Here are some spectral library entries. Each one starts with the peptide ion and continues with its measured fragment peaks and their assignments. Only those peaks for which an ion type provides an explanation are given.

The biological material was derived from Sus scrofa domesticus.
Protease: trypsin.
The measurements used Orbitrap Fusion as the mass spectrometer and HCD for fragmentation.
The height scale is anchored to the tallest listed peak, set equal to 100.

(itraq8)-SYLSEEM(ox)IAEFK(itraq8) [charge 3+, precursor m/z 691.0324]
136.075	8 = immonium Y
173.091	8 = internal AE-CO
185.127	7 = internal IA
189.087	7 = internal SE-CO
199.071	11 = internal SE-H2O
201.088	15 = internal AE
217.082	15 = internal SE
259.074	11 = internal EM(ox)-H2O
277.085	32 = internal EM(ox)
346.125	16 = internal SEE
388.117	21 = internal EEM(ox)-H2O
392.239	47 = b1
406.127	8 = internal EEM(ox)
451.312	88 = y1
527.307	20 = a2
537.293	18 = b2-H2O
555.303	71 = b2
598.382	78 = y2
640.397	18 = a3
668.387	100 = b3
709.415	16 = y3-H2O
727.424	45 = y3
737.409	33 = b4-H2O
755.419	49 = b4
798.460	59 = y4
856.467	8 = a5
866.449	14 = b5-H2O
884.462	62 = b5
985.509	11 = a6
1013.503	89 = b6
1096.542	22 = b7-CH4SO
1142.533	8 = b7-H2O
1160.541	53 = b7
ID confidence: very high, 99%

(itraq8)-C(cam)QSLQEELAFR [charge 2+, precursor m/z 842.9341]
175.119	100 = y1
305.161	16 = y2-NH3
437.243	17 = a1
465.240	35 = b1
506.312	32 = y4
593.302	18 = b2
635.348	27 = y5
680.334	17 = b3
764.398	18 = y6
793.420	18 = b4
892.456	19 = y7
921.469	17 = b5
1005.539	19 = y8
1050.517	20 = b6
1092.575	41 = y9
1220.623	30 = y10
ID confidence: very high, 99%

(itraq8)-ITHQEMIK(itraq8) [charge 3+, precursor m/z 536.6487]
110.072	92 = immonium H
392.733	28 = b4++
418.292	75 = b1
451.314	100 = y1
457.256	35 = b5++
501.330	29 = b2-H2O
519.336	21 = b2
564.397	23 = y2
656.400	19 = b3
695.441	15 = y3
ID confidence: very high, 99%